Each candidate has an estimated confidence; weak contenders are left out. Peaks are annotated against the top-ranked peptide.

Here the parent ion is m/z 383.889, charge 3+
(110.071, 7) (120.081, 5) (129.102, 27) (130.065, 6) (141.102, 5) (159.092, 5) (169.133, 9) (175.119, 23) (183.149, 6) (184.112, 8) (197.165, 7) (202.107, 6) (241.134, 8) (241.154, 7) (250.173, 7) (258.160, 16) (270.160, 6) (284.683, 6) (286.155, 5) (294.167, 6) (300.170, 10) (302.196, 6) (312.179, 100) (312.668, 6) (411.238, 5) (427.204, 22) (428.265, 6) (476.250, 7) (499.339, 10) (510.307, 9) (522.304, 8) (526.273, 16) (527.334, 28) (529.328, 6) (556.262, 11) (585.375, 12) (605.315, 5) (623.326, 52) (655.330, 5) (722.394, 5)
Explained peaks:
175.119,y1
312.179,y2
427.204,y3
526.273,y4
623.326,y5
722.394,y6
428.265,b3
527.334,b4
294.167,y2-H2O
605.315,y5-H2O
411.238,b3-NH3
510.307,b4-NH3
499.339,a4
258.160,int(WV-CO)
286.155,int(WV)
300.170,int(IW)
110.071,Imm-H
159.092,Imm-W
Putative peptide: KIWVPVDHR
How sure: 99%
Chemical formula: C54H84N16O12; Explained intensity: 66%; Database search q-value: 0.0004; Source protein: 6-phosphofructo-2-kinase/fructose-2,6-bisphosphatase 3 (PFKFB3, Q16875); Taxon: Homo sapiens; Order not fixed by the main ion series: K1-W3

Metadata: Sample organism: Homo sapiens. Conditions of this sample: extract: HLA-I bound peptides (immunoprecipitation). There was no protease digestion in this experiment. Instrument: Orbitrap Fusion Lumos; fragmentation: HCD.